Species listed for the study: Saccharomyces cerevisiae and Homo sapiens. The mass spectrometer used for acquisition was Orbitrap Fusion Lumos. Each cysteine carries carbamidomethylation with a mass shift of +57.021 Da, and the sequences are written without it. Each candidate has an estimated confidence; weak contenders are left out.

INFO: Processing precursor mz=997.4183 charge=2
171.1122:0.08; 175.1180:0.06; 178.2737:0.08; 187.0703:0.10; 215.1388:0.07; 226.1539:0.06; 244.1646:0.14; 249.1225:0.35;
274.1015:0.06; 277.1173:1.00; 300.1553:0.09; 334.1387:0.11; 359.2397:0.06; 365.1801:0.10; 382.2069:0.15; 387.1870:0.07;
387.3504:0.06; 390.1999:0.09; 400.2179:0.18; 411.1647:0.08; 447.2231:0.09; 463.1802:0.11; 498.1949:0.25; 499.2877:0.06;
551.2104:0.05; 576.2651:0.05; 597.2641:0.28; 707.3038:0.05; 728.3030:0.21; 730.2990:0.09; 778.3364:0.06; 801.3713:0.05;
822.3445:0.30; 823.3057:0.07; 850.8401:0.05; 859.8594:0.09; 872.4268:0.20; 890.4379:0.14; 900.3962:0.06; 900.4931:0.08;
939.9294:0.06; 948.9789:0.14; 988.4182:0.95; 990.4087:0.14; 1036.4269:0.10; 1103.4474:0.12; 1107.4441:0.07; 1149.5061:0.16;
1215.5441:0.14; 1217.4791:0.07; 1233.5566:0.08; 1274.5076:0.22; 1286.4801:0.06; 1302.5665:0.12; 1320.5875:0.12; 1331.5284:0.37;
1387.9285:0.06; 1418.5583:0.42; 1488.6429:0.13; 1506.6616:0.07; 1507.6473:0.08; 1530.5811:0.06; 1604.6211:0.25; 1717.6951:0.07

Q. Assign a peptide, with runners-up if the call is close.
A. FEIGESGGNDPYMVSS[+79.9663]PK
Confidence in the match: confident, 98%

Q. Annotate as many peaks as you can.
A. 171.11 is internal-IG | 187.07 is internal-GE | 226.15 is y2-H2O+ | 244.16 is y2+ | 249.12 is a2+ | 274.10 is internal-GES | 277.12 is b2+ | 300.16 is internal-EIG | 387.19 is internal-IGES | 390.20 is b3+ | 400.22 is y4-H3PO4+ | 411.16 is y3+ | 447.22 is b4+ | 498.19 is y4+ | 499.29 is y5-H3PO4+ | 576.27 is b5+ | 597.26 is y5+ | 728.30 is y6+ | 850.84 is y16-NH3++ | 890.44 is y8-H3PO4+ | 988.42 is y8+ | 1217.48 is y10+ | 1233.56 is y12-H3PO4+ | 1274.51 is y11+ | 1320.59 is y13-H3PO4+ | 1331.53 is y12+ | 1418.56 is y13+ | 1506.66 is y15-H3PO4+ | 1507.65 is y15-H3PO4+ isotope | 1530.58 is y14-NH3+ | 1604.62 is y15+ | 1717.70 is y16+

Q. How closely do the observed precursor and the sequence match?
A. A theoretical m/z of 997.4161 puts the error at +2.2 ppm.

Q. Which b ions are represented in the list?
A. b2, b3, b4 and b5.